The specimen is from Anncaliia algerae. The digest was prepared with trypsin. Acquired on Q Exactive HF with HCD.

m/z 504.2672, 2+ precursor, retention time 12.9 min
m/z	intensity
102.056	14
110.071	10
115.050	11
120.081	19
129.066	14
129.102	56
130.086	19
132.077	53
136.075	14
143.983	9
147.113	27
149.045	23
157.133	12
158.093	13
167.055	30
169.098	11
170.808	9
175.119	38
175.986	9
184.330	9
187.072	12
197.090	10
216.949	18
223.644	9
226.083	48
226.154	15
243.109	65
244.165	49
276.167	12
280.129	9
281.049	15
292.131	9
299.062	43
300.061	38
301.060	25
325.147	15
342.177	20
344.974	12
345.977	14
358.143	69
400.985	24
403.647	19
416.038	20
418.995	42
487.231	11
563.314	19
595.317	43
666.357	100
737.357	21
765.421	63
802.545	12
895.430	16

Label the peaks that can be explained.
{"136.075": "imm. Y", "158.093": "y1-NH3", "175.119": "y1", "226.083": "b2-NH3", "243.109": "b2", "276.167": "y2", "292.131": "int(AGY)", "325.147": "b3-NH3", "342.177": "b3", "595.317": "y5", "666.357": "y6", "765.421": "y7"}

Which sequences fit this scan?
NQVAGYVTR
Confidence: 99%
Lower-ranked matches: none close

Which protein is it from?
40S ribosomal protein S17 (H312_00843, A0A059F393), residues 48 to 56.